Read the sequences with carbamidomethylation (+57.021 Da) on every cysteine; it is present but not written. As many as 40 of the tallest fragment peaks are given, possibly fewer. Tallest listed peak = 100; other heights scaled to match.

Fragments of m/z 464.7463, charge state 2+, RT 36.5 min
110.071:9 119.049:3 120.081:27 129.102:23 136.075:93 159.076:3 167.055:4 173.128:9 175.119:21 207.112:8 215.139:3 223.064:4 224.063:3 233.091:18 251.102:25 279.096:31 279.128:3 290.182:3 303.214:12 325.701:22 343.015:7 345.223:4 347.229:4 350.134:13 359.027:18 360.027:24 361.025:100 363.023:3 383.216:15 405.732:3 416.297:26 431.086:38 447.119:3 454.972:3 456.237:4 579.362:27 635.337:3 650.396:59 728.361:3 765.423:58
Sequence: YDAYLKR
How sure: 99%
Alternatives: n/a
Formula: C43H65N11O12
Calculated monoisotopic mass: 927.4814 Da
Share of listed intensity explained: 56%
Source protein: 5-formyltetrahydrofolate cyclo-ligase (MTHFS, P49914)
Measured neutral mass: 927.478 Da
Order not fixed by the main ion series: none
Identified fragments: {"136.075": "imm. Y", "175.119": "y1", "251.102": "a2", "279.096": "b2", "290.182": "y4 2+", "303.214": "y2", "325.701": "y5 2+", "350.134": "b3", "383.216": "y6 2+", "416.297": "y3", "456.237": "parent-NH3 2+", "579.362": "y4", "650.396": "y5", "765.423": "y6"}

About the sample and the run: Organism(s): Homo sapiens. The fragmentation method was HCD.